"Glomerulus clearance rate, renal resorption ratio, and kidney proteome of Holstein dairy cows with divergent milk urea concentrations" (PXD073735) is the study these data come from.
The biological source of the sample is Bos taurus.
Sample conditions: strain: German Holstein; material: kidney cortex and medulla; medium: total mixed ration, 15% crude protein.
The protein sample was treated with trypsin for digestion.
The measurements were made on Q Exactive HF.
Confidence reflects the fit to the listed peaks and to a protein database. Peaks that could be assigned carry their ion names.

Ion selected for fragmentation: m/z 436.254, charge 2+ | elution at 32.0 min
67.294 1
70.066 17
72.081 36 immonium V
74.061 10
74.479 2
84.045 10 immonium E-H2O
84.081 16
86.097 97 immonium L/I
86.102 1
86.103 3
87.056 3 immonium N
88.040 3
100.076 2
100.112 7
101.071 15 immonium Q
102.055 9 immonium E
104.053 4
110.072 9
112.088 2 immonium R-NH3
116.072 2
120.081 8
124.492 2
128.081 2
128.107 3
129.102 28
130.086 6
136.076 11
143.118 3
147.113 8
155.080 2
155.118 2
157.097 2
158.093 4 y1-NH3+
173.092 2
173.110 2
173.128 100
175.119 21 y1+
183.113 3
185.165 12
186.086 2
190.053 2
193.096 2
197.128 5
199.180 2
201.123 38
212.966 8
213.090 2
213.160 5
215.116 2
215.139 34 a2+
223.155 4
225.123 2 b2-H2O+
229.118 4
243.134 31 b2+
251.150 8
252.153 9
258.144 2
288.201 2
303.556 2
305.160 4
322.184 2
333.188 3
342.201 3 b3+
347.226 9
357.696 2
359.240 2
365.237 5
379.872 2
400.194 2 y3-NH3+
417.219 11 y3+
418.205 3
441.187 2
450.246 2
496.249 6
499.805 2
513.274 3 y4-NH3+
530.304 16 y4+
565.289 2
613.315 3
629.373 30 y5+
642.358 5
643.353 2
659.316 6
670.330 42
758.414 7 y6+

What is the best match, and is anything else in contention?
1) LEVLNQR (0.98)

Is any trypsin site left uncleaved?
Missed sites: 0.

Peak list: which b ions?
b2 and b3.

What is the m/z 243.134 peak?
At m/z 243.134: b2+, corresponding to the first 2 residues (LE), charge 1+.

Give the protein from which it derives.
Dystonin (DST, A0AAA9SCC2), residues 6542 to 6548.